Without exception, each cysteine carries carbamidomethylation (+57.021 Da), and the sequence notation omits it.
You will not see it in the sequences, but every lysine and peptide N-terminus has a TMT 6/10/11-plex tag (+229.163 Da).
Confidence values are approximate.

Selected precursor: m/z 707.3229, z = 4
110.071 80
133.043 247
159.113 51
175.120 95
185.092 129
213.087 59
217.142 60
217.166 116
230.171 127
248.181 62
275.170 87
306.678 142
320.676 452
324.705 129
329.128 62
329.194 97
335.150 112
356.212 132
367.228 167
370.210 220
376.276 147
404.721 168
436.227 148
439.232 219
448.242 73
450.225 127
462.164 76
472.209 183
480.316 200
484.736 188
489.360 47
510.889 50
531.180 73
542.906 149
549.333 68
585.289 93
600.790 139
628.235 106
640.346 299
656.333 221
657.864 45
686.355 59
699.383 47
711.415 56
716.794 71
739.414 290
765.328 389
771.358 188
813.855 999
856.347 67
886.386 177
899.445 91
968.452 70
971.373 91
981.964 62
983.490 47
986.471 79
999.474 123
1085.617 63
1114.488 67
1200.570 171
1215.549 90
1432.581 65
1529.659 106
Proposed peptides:
#1 HLCVCSVDPPGCTDIDDALHCR	0.99
Calculated monoisotopic mass: 2825.2556 Da; Matched intensity: 71%; Bonds covered: 19 of 21; Observed mass: 2825.262 Da; Stretches of unproven order: V7-D8, G11-C12
What each peak is:
* 110.071 = immonium H
* 133.043 = immonium C(cam)
* 175.120 = y1
* 185.092 = internal DP-CO
* 213.087 = internal DP
* 230.171 = tag ion
* 320.676 = b3^2
* 335.150 = y2
* 367.228 = b1
* 370.210 = b4^2
* 450.225 = b5^2
* 462.164 = internal CSVD
* 472.209 = y3
* 480.316 = b2
* 484.736 = b6-H2O^2
* 542.906 = y14^3
* 585.289 = y4
* 600.790 = b8^2
* 640.346 = b3
* 656.333 = y5
* 711.415 = a4
* 716.794 = y12^2
* 739.414 = b4
* 765.328 = y13^2
* 771.358 = y6
* 813.855 = y14^2
* 886.386 = y7
* 899.445 = b5
* 986.471 = b6
* 999.474 = y8
* 1114.488 = y9
* 1200.570 = b8
* 1215.549 = y10
* 1432.581 = y12
* 1529.659 = y13

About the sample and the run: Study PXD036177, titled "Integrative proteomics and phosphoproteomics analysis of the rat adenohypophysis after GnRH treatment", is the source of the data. The sample under study is from Rattus norvegicus. Digestion enzyme: trypsin. Instrument: Q Exactive HF; fragmentation: HCD.